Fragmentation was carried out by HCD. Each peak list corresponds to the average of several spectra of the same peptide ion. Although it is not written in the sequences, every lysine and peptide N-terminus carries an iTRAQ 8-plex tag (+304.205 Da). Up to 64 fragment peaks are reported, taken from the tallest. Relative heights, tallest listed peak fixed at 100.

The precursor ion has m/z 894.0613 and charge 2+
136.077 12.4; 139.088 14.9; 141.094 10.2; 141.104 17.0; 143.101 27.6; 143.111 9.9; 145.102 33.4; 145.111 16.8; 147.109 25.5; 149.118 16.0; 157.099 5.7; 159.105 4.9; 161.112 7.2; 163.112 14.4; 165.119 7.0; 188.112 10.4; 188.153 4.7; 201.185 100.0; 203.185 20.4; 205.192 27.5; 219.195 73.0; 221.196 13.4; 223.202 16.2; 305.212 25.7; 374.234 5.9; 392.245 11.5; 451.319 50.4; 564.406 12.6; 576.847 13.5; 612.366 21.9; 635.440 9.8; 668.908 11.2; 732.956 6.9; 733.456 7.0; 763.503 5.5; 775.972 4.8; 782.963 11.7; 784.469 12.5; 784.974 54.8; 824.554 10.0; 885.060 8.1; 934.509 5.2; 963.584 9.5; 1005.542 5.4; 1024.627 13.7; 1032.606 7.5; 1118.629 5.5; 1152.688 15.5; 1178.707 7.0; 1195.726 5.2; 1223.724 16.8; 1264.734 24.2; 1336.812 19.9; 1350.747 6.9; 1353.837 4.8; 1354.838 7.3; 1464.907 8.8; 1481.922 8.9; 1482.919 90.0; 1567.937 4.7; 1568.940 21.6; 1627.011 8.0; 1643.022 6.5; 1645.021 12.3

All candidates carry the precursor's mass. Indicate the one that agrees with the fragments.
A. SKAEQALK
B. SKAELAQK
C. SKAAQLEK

Best fit: A

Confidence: 99%
Assignments: 451.319 = y1; 564.406 = y2; 635.440 = y3; 763.503 = y4; 963.584 = y6; 392.245 = b1; 824.554 = b2; 1024.627 = b4; 1152.688 = b5; 576.847 = b5²⁺; 1223.724 = b6; 612.366 = b6²⁺; 1336.812 = b7; 668.908 = b7²⁺; 1195.726 = a6; 885.060 = precursor-H2O²⁺; 305.212 = intact tag